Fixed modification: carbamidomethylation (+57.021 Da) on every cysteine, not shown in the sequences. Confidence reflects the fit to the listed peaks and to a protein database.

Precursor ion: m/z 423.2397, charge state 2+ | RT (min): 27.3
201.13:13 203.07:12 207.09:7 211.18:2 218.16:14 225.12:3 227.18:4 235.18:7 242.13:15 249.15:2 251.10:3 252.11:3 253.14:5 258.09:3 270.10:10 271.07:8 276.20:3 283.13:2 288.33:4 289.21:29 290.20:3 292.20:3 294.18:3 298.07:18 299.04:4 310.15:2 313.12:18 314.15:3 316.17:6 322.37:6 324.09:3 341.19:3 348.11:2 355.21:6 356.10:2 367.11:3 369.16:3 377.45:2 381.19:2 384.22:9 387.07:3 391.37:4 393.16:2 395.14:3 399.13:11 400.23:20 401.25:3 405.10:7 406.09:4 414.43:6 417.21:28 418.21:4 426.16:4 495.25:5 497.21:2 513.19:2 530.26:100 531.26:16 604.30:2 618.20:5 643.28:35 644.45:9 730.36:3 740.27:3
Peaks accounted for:
201.13,y(2)-NH3
203.07,b(2)
218.16,y(2)
289.21,y(3)
298.07,b(3)-H2O
316.17,b(3)
400.23,y(4)-NH3
417.21,y(4)
418.21,y(4) 13C
530.26,y(5)
531.26,y(5) 13C
643.28,y(6)
644.45,y(6) 13C
730.36,y(7)
Shortlist:
1) DSILQAAK (0.99)
Theoretical neutral mass: 844.4654 Da | Share of listed intensity explained: 58% | Cleavages seen: 6 of 7 | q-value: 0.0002 | Source protein: Putative amidohydrolase YtcJ (ytcJ, O34355) | Protein positions: 88-95 | Protein's organism: Bacillus subtilis | Measured neutral mass: 844.465 Da

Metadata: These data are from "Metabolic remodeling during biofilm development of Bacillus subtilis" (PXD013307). Taxon: Bacillus subtilis subsp. subtilis NCIB 3610 = ATCC 6051 = DSM 10. Sample details: strain: NCIB 3610; material: pellicle biofilm cells; time: 28 h. The protein sample was treated with trypsin for digestion. Fragmentation used: HCD. Fragment m/z values are accurate only to about 0.5.